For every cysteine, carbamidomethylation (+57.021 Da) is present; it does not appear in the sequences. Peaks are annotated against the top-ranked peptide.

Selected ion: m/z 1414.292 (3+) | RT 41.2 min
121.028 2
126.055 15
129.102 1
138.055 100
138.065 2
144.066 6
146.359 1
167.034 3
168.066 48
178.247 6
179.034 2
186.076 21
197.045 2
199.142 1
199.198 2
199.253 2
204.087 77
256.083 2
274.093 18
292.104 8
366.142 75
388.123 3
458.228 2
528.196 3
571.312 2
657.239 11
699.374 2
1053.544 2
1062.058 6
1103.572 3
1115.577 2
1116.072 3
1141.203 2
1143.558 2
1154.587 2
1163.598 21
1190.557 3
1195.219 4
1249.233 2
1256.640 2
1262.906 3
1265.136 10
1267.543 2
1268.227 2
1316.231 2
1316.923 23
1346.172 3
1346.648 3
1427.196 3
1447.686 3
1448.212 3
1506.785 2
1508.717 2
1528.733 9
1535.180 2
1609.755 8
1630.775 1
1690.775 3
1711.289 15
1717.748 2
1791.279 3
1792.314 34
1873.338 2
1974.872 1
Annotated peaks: b4 at 458.228; b5 +L at 571.312; b6 +Q at 699.374; b10 at 1143.558; b11 +I at 1256.640; b13 +LH at 1506.785; y1-18 at 129.102; HexNAc fragment at 138.055; HexNAc fragment at 144.066; HexNAc-2H2O at 168.066; HexNAc-H2O at 186.076; HexNAc at 204.087; HexHexNAc at 366.142; Hex2HexNAc at 528.196; Y0^2 at 1062.058; Y1^2 at 1163.598; Y2^2 at 1265.136; Y3^2 at 1346.172; Y4^2 at 1427.196
Top hit: VDKDLQSLEDILHQVENK carrying about 2118 Da of N-glycan of unsettled composition
Certainty: 0.90
Neutral mass: 4239.854 Da

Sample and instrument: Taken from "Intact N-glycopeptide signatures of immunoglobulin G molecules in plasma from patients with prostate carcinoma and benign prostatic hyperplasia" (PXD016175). Sample species: Homo sapiens. Conditions of this sample: material: blood plasma, purified IgG; clinical group: prostate carcinoma; extract: HILIC N-glycopeptide enrichment. Protein cleavage by trypsin. Instrument used: Orbitrap Fusion Lumos. Fragmentation used: HCD.